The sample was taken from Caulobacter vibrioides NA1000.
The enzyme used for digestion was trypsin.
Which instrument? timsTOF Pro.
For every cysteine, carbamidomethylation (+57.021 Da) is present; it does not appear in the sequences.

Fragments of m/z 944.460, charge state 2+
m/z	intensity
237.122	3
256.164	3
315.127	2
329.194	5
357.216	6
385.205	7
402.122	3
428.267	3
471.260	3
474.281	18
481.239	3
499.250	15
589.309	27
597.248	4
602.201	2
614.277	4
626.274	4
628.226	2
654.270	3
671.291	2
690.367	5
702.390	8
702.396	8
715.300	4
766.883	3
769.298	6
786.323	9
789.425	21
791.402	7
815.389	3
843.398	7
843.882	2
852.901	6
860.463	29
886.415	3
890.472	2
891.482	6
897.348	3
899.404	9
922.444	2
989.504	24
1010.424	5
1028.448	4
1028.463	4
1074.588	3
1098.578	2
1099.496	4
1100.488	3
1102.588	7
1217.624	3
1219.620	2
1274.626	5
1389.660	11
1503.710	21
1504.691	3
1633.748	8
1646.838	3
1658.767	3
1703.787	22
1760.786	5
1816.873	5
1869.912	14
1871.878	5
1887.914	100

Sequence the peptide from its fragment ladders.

For precursor m/z 944.460 and charge 2+: neutral mass 1886.905 Da.

Beginning at water plus a proton (19.018), read the y ions from the C-terminus:
y(n) 474.281: +455.263 = residues not identified by this step
y(n) 589.309: +115.028 = D
y(n) 702.396: +113.087 = L/I
y(n) 789.425: +87.029 = S
y(n) 860.463: +71.038 = A
y(n) 989.504: +129.041 = E
y(n) 1102.588: +113.084 = L/I
y(n) 1217.624: +115.036 = D
y(n) 1274.626: +57.002 = G
y(n) 1389.660: +115.034 = possibly D
y(n) 1503.710: +114.050 = N
y(n) 1703.787: +200.077 = perhaps A + E (order unknown)
y(n) 1816.873: +113.086 = L/I
Delta (MH+ - last y): 71.04 = A

Stepping through the b ions from the N-terminus, beginning from a proton (1.007):
b(n) 256.164: +255.157 = perhaps R + V (order unknown)
b(n) 385.205: +129.041 = E
b(n) 499.250: +114.045 = N
b(n) 614.277: +115.027 = possibly D
b(n) 671.291: +57.014 = G
b(n) 786.323: +115.032 = D
b(n) 899.404: +113.081 = L/I
b(n) 1028.448: +129.044 = E
b(n) 1099.496: +71.048 = A

Joining the ladders at b 256.164 and y 1703.787: 71.03 = A

Reading, N- to C-terminus: ALAEN<115.027>GDLEASLD<455.263> (unresolved stretches are given as masses). L stands for leucine or isoleucine, which have the same mass.

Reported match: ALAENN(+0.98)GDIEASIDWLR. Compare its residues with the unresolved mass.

The gap of 115.027 is N(+0.98), calculated 115.027.
The gap of 455.263 is WLR, calculated 455.264.
The whole peptide comes to 1886.901 Da, against 1886.905 measured.

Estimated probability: 99%
Matched peaks: b3 256.164; int AEN 315.127; a4 357.216; b4 385.205; int NN(+0.98)GD 402.122; y3 474.281; b5-H2O 481.239; b5 499.250; y4 589.309; b6-NH3 597.248; b6 614.277; b7-NH3 654.270; b7 671.291; y5 702.396; b8-NH3 769.298; b8 786.323; y6 789.425; y15-H2O++ 843.398; y15-NH3++ 843.882; y7 860.463; b9 899.404; y8 989.504; b10 1028.448; b11 1099.496; y9 1102.588; y10 1217.624; y11 1274.626; y12 1389.660; y13 1503.710; y15 1703.787; y16 1816.873; parent 1887.914